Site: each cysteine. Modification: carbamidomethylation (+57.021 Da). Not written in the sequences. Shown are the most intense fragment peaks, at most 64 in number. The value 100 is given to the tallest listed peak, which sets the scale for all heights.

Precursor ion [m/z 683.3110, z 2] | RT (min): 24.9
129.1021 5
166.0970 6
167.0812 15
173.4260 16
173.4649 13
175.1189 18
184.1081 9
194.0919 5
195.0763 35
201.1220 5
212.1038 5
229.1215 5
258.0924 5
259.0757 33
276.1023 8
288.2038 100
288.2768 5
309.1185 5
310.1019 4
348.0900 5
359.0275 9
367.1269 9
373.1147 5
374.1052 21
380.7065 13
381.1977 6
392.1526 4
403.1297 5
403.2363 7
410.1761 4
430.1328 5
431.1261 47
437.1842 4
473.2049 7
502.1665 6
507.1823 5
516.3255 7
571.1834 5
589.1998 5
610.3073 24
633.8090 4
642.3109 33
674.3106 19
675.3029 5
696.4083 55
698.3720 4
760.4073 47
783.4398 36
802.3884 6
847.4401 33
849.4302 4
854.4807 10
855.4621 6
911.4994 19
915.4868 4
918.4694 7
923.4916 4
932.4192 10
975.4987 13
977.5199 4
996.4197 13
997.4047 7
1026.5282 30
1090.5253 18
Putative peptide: QM(+15.99)DGASPM(+15.99)LDLR [low]; alternatively QM(+15.99)DGASPM(+15.99)IDLR [low]
Precursor neutral mass: 1364.607 Da
Fragment assignments, assuming the first: 288.2038 -> y2 | 696.4083 -> y6-CH4SO | 760.4073 -> y6 | 431.1261 -> b4-NH3 | 783.4398 -> y7-CH4SO | 847.4401 -> y7 | 259.0757 -> b2-NH3 | 1026.5282 -> y10-CH4SO | 374.1052 -> b3-NH3 | 911.4994 -> y9-CH4SO | 674.3106 -> prec-H2O++ | 1090.5253 -> y10 | 175.1189 -> y1 | 975.4987 -> y9 | 380.7065 -> y6++ | 854.4807 -> y8-CH4SO | 276.1023 -> b2 | 918.4694 -> y8 | 403.2363 -> y3 | 473.2049 -> int. PM(+15.99)LD | 502.1665 -> b5-NH3 | 589.1998 -> b6-NH3 | 373.1147 -> b3-H2O | 229.1215 -> int. LD | 212.1038 -> b2-CH4SO | 258.0924 -> b2-H2O

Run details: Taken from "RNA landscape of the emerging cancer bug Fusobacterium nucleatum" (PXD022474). The biological material was derived from Fusobacterium nucleatum subsp. nucleatum ATCC 23726. The study maps the RNA landscape of Fusobacterium nucleatum and tests the regulatory sRNA FoxI by proteomics. Total protein or outer membrane fractions were analysed from bacteria carrying an empty vector, a FoxI overexpression plasmid, or a plasmid expressing the mutant FoxI-3C, with a gel region of interest analysed. Sample conditions: strain: ATCC 23726. Protein digestion was performed with trypsin. Setup: Orbitrap Fusion, HCD.